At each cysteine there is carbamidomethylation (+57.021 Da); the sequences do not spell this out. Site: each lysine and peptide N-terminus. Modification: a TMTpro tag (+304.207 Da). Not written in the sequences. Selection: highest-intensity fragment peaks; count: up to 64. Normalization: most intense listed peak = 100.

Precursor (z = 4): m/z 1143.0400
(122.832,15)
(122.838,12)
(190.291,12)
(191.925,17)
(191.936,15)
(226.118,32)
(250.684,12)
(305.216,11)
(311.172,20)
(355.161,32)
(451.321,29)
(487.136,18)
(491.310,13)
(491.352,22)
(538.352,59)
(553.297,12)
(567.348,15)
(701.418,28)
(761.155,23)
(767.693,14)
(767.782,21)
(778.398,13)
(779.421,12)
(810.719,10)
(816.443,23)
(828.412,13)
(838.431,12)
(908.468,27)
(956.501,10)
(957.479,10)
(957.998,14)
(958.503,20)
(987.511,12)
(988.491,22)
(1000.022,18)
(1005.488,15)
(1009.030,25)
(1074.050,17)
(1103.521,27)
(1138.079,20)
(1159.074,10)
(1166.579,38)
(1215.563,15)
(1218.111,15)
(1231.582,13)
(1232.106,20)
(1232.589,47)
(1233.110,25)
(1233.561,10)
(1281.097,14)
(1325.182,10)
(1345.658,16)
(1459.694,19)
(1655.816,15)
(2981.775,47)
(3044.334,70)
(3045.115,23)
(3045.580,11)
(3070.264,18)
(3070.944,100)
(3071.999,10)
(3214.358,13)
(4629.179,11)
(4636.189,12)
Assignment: YVS(+79.97)SDGTEKEEVTMQGMPQEPVNIEDGDNYSK (0.40) or YVSS(+79.97)DGTEKEEVTMQGMPQEPVNIEDGDNYSK (0.40) or YVSSDGT(+79.97)EKEEVTMQGMPQEPVNIEDGDNYSK (0.05)
Localization is not certain.
Observed mass: 4568.131 Da
Annotated peaks (top candidate): 305.216 is intact tag; 311.172 is PVN internal; 355.161 is PQE internal; 451.321 is y1; 538.352 is y2; 553.297 is PVNIE internal; 567.348 is b2; 701.418 is y3; 779.421 is b9-H3PO4²⁺; 828.412 is b9²⁺; 838.431 is b5-H3PO4; 908.468 is b11-H3PO4²⁺; 957.998 is b12-H3PO4²⁺; 958.503 is b12-H3PO4²⁺ 13C; 987.511 is y6; 1074.050 is b14-H3PO4²⁺; 1138.079 is b15-H3PO4²⁺; 1166.579 is b16-H3PO4²⁺; 1215.563 is b16²⁺; 1231.582 is y8; 1232.106 is b17-H3PO4²⁺; 1281.097 is b17²⁺; 1655.816 is b9

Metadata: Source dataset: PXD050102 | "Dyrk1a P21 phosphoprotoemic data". This one is from Mus musculus. Experimental condition: material: whole brain; time: postnatal day 21; extract: phosphopeptide immunoaffinity enrichment. Protease: trypsin. Precursors were fragmented using HCD; instrument: Orbitrap Fusion.